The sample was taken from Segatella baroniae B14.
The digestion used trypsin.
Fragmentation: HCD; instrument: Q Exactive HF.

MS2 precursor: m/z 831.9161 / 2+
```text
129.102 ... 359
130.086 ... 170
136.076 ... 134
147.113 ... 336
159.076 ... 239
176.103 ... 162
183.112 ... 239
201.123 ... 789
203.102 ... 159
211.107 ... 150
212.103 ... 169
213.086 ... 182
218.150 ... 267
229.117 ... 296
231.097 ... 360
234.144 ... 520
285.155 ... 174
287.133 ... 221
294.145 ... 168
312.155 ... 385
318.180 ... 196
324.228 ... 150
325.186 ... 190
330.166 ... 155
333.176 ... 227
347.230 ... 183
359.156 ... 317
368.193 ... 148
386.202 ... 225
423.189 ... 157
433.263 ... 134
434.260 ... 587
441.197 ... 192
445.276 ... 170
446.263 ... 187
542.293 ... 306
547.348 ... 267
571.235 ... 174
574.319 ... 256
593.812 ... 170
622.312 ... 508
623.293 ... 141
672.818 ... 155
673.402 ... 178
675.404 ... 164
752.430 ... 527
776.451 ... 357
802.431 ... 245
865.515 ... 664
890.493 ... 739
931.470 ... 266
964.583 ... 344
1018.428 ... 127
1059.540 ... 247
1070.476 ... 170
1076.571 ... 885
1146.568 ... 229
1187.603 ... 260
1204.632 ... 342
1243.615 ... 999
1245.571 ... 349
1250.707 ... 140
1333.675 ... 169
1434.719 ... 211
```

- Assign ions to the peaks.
  147.11 y1 +K | 234.14 y2 +S | 347.23 y3 +L | 434.26 y4 +S | 547.35 y5 +L | 675.40 y6 +Q | 776.45 y7 +T | 890.49 y8 +N | 1076.57 y9 +W | 1204.63 y10 +Q | 1333.68 y11 +E | 1434.72 y12 +T | 229.12 b2 +EV | 330.17 b3 +T | 129.10 y1-H2O | 130.09 y1-NH3 | 1059.54 y9-NH3 | 1187.60 y10-NH3 | 593.81 y10-H2O++ | 211.11 b2-H2O | 312.16 b3-H2O | 441.20 b4-H2O | 201.12 a2 | 203.10 int(TE-CO) | 213.09 int(TE-H2O) | 231.10 int(TE) | 359.16 int(TEQ)

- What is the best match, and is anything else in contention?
  EVTEQWNTQLSLSK (0.99)

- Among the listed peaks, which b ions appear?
  b2 and b3.

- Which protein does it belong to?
  Outer membrane protein beta-barrel domain-containing protein (PBR_0862, D8E0N5), residues 496 to 509.

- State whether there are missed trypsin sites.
  It has none.